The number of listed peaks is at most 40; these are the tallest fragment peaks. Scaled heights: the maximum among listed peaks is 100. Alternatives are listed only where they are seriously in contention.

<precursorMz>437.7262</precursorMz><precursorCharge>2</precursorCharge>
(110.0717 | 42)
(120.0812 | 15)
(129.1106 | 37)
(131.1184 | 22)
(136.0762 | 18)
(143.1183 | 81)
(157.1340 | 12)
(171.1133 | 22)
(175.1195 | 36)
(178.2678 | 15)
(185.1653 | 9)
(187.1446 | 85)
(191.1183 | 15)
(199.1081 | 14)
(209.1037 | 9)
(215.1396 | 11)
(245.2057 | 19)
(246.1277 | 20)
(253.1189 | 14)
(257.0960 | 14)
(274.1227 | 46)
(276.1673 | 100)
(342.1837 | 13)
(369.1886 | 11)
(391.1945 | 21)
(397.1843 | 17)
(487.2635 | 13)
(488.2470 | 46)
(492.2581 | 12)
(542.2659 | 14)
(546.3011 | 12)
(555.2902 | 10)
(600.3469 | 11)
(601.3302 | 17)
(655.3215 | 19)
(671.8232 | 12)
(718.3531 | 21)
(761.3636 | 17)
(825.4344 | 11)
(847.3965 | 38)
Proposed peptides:
1. LC(cam)LPN(deam)TR (prob. 0.50)
2. IC(cam)LPN(deam)TR (prob. 0.50)
Peak assignments, taking the likeliest candidate: 175.1195 y_1+, 246.1277 a_2+, 274.1227 b_2+, 276.1673 y_2+, 391.1945 y_3+, 488.2470 y_4+, 601.3302 y_5+, 761.3636 y_6+

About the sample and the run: Taxonomy: Rhizobium etli CFN 42. Sample details: strain: CFN42; material: free-living cells; setting: free-living culture; time: 6 h growth; medium: minimal medium with ammonium chloride and succinate. Digestion: trypsin. The instrument in this experiment was LTQ; ions were fragmented by HCD.